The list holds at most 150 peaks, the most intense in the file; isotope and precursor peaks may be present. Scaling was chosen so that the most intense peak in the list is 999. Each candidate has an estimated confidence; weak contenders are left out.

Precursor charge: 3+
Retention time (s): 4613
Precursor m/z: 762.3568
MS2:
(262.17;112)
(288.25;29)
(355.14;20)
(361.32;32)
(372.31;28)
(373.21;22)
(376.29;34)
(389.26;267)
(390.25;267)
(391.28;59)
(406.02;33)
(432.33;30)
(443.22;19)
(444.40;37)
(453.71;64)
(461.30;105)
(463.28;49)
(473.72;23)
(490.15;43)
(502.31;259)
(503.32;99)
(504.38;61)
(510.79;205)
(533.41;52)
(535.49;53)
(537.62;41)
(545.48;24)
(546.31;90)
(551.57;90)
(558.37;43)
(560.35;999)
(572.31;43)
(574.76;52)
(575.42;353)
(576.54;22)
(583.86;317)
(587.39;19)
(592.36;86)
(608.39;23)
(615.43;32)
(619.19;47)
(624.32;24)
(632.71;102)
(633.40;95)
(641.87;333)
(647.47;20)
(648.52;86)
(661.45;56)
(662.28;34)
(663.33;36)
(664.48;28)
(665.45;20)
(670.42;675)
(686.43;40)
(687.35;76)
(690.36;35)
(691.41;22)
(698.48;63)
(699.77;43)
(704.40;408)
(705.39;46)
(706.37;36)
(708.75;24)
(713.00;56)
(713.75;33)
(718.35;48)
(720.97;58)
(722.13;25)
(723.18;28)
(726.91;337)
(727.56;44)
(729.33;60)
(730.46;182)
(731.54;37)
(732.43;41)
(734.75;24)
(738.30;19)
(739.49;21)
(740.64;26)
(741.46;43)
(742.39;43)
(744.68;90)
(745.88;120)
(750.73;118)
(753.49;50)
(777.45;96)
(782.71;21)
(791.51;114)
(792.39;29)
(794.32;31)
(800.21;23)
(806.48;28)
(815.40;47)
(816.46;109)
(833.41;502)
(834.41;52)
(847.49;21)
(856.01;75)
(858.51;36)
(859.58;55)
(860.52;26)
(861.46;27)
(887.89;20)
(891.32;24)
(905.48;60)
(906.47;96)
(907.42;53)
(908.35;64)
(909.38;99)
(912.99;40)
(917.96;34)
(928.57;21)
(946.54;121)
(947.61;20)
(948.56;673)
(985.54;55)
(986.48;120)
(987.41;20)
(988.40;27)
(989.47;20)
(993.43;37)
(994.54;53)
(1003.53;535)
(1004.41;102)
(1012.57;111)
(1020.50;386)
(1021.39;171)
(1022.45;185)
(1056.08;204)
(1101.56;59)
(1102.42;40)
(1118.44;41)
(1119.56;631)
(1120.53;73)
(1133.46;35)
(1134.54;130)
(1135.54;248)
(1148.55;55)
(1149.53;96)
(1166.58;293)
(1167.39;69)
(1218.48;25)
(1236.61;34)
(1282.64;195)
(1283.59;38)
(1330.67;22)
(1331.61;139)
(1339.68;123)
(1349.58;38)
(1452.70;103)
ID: [+229.1629]-MATDEENVYGLEENAQSR 0.99
Modified residues: a TMT 6/10/11-plex tag on the N-terminus
Theoretical neutral mass: 2284.0480 Da
Precursor error: +0.2 ppm
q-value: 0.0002
Protein's organism: Homo sapiens
Observed mass: 2284.049 Da
Annotated peaks: b(8)(2+) (560.35), b(10)(2+) (670.42), b(15)(2+) (948.56), b(8) (1119.56), y(9) (1003.53), y(7) (833.41), y(6) (704.40), b(7) (1020.50), y(5) (575.42), b(11)(2+) (726.91), b(9)(2+) (641.87), y(10)(2+) (583.86), y(10) (1166.58), b(5)(2+) (389.26), y(3) (390.25), y(9)(2+) (502.31), b(7)(2+) (510.79), b(17)(2+) (1056.08), b(9) (1282.64), b(7) M+1 (1021.39), b(10) (1339.68), y(8) (946.54), y(9)-NH3 (986.48), y(13)-H2O(2+) (745.88), b(12)(2+) (791.51), y(2) (262.17), b(16)(2+) (1012.57), y(7)-NH3 (816.46), y(4) (461.30), b(11) (1452.70), y(9) M+1 (1004.41), b(5) (777.45), b(6) (906.47), y(10)-NH3 (1149.53), y(11)(2+) (633.40), y(6)-NH3 (687.35), b(8) M+1 (1120.53), y(10) M+1 (1167.39), b(8)-H2O (1101.56), y(3) M+1 (391.28), b(6) M+1 (907.42), b(3) (533.41), y(7) M+1 (834.41), y(7)-H2O (815.40), y(6) M+1 (705.39), b(8)-H2O M+1 (1102.42), b(9) M+1 (1283.59), y(12)(2+) (690.36), b(1) (361.32), b(2) (432.33), y(5) M+1 (576.54), y(8) M+1 (947.61), y(9)-NH3 M+1 (987.41)

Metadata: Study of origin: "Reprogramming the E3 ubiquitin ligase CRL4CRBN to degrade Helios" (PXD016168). Organism: Homo sapiens. Recorded for this sample: run type: fraction series; strain: Jurkat; material: cells; health: T-cell acute lymphoblastic leukemia cell line; time: 4 hours; tmt channels: vehicle (DMSO) x3, ALV1 1 µM, ALV2 1 µM; fraction: 23. Protein cleavage by trypsin. MS2 spectra: CID, acquired on Orbitrap Fusion Lumos. Fragment masses are of low resolution, good to about 0.5 m/z.